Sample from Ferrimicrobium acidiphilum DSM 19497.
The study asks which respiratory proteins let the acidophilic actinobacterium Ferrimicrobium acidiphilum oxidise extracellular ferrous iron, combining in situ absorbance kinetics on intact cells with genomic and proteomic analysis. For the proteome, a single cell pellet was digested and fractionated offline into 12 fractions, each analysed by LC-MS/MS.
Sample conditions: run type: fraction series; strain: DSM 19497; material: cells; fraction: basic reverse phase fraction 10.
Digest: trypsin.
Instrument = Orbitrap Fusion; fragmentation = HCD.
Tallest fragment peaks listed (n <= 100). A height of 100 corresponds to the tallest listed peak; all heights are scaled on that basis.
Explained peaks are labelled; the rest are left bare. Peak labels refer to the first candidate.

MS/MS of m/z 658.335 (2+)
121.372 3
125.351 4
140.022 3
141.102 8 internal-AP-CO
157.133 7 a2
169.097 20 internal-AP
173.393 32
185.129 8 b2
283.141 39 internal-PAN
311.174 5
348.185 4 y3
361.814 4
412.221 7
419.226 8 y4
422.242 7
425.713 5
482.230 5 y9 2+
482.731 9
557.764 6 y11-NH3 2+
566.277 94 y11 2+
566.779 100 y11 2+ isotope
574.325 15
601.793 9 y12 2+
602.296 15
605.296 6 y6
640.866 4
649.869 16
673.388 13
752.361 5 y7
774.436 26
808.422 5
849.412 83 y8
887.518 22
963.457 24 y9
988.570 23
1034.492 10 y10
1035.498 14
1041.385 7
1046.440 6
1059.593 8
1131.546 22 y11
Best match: LAPANPFADANSK (0.99)
PTMs: none
Calculated monoisotopic mass: 1314.6568 Da
Bond coverage: 9 of 12
Protein: Periplasmic oligopeptide-binding protein (oppA, A0A0D8FXN5)
Protein's organism: Ferrimicrobium acidiphilum
Cleavage: one end was not made by the enzyme